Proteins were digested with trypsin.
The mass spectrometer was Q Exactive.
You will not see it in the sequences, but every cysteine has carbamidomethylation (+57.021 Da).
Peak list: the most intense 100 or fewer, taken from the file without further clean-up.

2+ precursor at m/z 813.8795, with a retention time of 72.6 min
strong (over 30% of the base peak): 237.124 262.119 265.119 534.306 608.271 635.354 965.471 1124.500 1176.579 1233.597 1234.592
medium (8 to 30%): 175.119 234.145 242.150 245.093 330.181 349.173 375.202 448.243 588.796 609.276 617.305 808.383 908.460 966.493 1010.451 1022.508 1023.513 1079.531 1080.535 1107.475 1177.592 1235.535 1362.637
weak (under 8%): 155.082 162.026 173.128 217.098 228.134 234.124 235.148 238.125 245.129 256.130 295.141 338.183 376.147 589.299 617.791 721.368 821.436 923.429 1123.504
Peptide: TYEGPGGGSWTPVYR - 99%
Modified residues: none
Elemental formula: C74H103N19O23
Monoisotopic mass: 1625.7474 Da
Error: -1.8 ppm
Bonds covered: 12 of 14
Residues the ladder does not order: T1-Y2, P12-V13
Matched peaks:
a2	237.124
y4	534.306
y12	1233.597
y11	1176.579
y8	965.471
y12 M+1	1234.592
y5	635.354
b2	265.119
y9	1022.508
y11 M+1	1177.592
y11^2+	588.796
y12^2+	617.305
y10	1079.531
y13	1362.637
y1	175.119
y9 M+1	1023.513
y10 M+1	1080.535
y7	908.460
y6	821.436
y2	338.183
y11^2+ M+1	589.299
a2 M+1	238.125
b3-18	376.147
int(GP)	155.082